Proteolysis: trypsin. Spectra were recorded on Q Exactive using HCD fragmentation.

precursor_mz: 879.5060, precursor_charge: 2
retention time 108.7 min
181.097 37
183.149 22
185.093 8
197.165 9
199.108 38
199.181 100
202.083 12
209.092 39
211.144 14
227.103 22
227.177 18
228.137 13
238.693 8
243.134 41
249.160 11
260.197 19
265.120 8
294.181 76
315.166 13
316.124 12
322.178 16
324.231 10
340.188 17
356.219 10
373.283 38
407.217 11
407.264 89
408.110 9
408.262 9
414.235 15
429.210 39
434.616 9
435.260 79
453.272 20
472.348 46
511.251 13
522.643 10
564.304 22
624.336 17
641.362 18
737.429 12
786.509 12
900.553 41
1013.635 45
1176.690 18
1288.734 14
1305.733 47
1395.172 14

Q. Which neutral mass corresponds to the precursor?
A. Neutral mass = 2 × (m/z − 1.00728) = 1756.997 Da.

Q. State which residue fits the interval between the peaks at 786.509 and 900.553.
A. Delta = 114.044; match: asparagine (N) (residue mass 114.043).

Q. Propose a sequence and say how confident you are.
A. {"EPIIEYLNSNIVLLK": 0.99}

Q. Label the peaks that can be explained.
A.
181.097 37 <unknown>
183.149 22 <internal-PI-CO>
185.093 8 <unknown>
197.165 9 <unknown>
199.108 38 <a(2)>
199.181 100 <internal-II-CO>
202.083 12 <internal-NS>
209.092 39 <b(2)-H2O>
211.144 14 <internal-PI>
227.103 22 <b(2)>
227.177 18 <internal-II>
228.137 13 <unknown>
238.693 8 <unknown>
243.134 41 <internal-IE>
249.160 11 <unknown>
260.197 19 <y(2)>
265.120 8 <unknown>
294.181 76 <unknown>
315.166 13 <internal-LNS>
316.124 12 <internal-NSN>
322.178 16 <b(3)-H2O>
324.231 10 <internal-PII>
340.188 17 <b(3)>
356.219 10 <internal-IIE>
373.283 38 <y(3)>
407.217 11 <unknown>
407.264 89 <unknown>
408.110 9 <unknown>
408.262 9 <unknown>
414.235 15 <internal-SNIV>
429.210 39 <internal-LNSN>
434.616 9 <unknown>
435.260 79 <b(4)-H2O>
453.272 20 <b(4)>
472.348 46 <y(4)>
511.251 13 <unknown>
522.643 10 <unknown>
564.304 22 <b(5)-H2O>
624.336 17 <unknown>
641.362 18 <unknown>
737.429 12 <unknown>
786.509 12 <y(7)>
900.553 41 <y(8)>
1013.635 45 <y(9)>
1176.690 18 <y(10)>
1288.734 14 <unknown>
1305.733 47 <y(11)>
1395.172 14 <unknown>

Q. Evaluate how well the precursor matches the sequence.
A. theoretical_mz=879.5060; error=0.0 ppm.

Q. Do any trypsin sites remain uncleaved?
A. No missed sites.

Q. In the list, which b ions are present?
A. b2, b3 and b4.

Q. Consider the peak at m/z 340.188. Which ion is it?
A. Identity of m/z 340.188: b(3) - the first 3 residues (EPI), charge 1+.